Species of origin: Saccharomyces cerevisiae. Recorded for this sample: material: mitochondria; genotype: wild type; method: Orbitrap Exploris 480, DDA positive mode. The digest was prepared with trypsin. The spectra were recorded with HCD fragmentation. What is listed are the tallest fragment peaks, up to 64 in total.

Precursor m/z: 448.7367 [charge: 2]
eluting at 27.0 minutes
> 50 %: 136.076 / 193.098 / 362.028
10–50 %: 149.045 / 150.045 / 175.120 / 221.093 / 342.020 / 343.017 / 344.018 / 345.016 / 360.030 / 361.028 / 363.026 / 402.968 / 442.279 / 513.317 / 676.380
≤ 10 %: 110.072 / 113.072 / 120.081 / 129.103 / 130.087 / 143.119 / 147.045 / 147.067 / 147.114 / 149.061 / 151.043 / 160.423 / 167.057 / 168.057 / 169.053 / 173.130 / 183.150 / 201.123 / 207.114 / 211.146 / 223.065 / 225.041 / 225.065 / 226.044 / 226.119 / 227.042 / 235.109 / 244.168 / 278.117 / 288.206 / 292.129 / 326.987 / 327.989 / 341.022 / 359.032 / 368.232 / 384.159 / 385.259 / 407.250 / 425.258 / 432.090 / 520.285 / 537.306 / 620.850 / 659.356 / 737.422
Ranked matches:
* GYYAGPLR, high, 99%
Modifications: none
Chemical formula: C42H61N11O11
Monoisotopic mass: 895.4552 Da
Share of listed intensity explained: 45%
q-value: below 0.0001
Ion assignments:
m/z 175.120: y1+
m/z 288.206: y2+
m/z 385.259: y3+
m/z 442.279: y4+
m/z 513.317: y5+
m/z 676.380: y6+
m/z 221.093: b2+
m/z 384.159: b3+
m/z 368.232: y3-NH3+
m/z 425.258: y4-NH3+
m/z 659.356: y6-NH3+
m/z 193.098: a2+
m/z 183.150: PL-CO internal
m/z 207.114: YA-CO internal
m/z 211.146: PL internal
m/z 226.119: AGP internal
m/z 235.109: YA internal
m/z 292.129: YAG internal
m/z 136.076: imm. Y